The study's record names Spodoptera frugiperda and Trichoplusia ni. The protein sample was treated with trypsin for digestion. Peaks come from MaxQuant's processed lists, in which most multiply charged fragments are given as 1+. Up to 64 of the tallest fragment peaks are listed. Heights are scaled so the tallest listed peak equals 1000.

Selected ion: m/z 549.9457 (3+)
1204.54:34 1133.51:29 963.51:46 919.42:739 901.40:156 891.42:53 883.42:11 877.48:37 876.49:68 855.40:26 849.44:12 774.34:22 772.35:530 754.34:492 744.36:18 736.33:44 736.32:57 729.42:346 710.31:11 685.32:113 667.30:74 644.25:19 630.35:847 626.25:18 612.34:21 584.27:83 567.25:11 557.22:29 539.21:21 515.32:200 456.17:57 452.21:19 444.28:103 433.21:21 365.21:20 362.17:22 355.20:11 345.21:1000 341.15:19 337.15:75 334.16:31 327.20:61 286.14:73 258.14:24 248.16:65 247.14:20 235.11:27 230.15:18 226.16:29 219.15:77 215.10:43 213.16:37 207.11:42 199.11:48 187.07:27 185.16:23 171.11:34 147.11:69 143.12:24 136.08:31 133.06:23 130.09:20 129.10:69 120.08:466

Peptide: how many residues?
The peptide has 15 residues.

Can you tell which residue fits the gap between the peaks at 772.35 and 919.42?
Difference 147.07, in line with phenylalanine (F) (residue mass 147.07).

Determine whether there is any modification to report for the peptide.
None to report.

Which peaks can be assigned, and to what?
y1+: 147.11
y2+: 248.16
y3+: 345.21
y4+: 444.28
y5+: 515.32
y6+: 630.35
y7+: 729.42
y7++: 365.21
y8+: 876.49
y9+: 963.51
b2+: 226.16
b3+: 355.20
b5+: 584.27
b6+: 685.32
b7+: 772.35
b8+: 919.42
b10+: 1133.51
b11+: 1204.54
y1-H2O+: 129.10
y1-NH3+: 130.09
y2-H2O+: 230.15
y6-H2O+: 612.34
b4-NH3+: 452.21
b6-H2O+: 667.30
b6-H2O++: 334.16
b7-H2O+: 754.34
b8-H2O+: 901.40
a3+: 327.20
a8+: 891.42
int. AV-CO: 143.12
int. AV: 171.11
int. DA: 187.07
int. PT: 199.11
int. SF-CO: 207.11
int. VD: 215.10
int. FV-CO: 219.15
int. SF: 235.11
int. FV: 247.14
int. VDA: 286.14
int. PEN: 341.15
int. FVD: 362.17
int. FVDA: 433.21
int. PEND: 456.17
int. PENDT: 557.22
int. PENDTS: 644.25
imm(F): 120.08

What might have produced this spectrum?
KPENDTSFVDAVPTK - firm, 99%